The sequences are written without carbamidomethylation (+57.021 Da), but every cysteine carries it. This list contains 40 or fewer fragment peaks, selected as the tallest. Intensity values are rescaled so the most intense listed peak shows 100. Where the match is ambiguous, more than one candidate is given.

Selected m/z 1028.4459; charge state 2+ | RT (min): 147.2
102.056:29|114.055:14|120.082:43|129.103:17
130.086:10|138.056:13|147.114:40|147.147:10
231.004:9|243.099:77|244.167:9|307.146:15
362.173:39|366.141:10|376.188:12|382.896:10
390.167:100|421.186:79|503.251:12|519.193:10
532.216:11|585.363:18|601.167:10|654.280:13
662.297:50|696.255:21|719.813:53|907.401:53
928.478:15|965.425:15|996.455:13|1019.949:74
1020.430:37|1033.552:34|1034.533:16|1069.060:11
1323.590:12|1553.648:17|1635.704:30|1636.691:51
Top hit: [+42.0106]-AEFLDDQETRLCDNCK
Match confidence: 99%
Modifications: acetylation on the N-terminus; Theoretical neutral mass: 2054.8674 Da; Precursor error: +4.8 ppm; Protein match: TRAF-type zinc finger domain-containing protein 1 (TRAFD1, O14545); Position in protein: 2-17; Measured neutral mass: 2054.877 Da; Order not shown by the fragments: Q7-T9, R10-L11, C12-D13
Labelled peaks:
102.056:29 imm(E)|114.055:14 b1|120.082:43 imm(F)|129.103:17 y1-H2O
130.086:10 y1-NH3|138.056:13 unassigned|147.114:40 y1|147.147:10 unassigned
231.004:9 unassigned|243.099:77 b2|244.167:9 unassigned|307.146:15 y2
362.173:39 a3|366.141:10 unassigned|376.188:12 int(FLD)|382.896:10 unassigned
390.167:100 b3|421.186:79 y3|503.251:12 b4|519.193:10 y4-NH3
532.216:11 unassigned|585.363:18 unassigned|601.167:10 unassigned|654.280:13 unassigned
662.297:50 y10++|696.255:21 y5|719.813:53 y11++|907.401:53 y14++
928.478:15 unassigned|965.425:15 y7|996.455:13 unassigned|1019.949:74 unassigned
1020.430:37 unassigned|1033.552:34 unassigned|1034.533:16 unassigned|1069.060:11 unassigned
1323.590:12 y10|1553.648:17 y12|1635.704:30 b13|1636.691:51 unassigned

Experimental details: The sample material stems from Homo sapiens. The sample: material: colorectal tissue, microdissected cells (FFPE); clinical group: adenoma. The sample was digested using trypsin. The spectra were recorded with HCD fragmentation.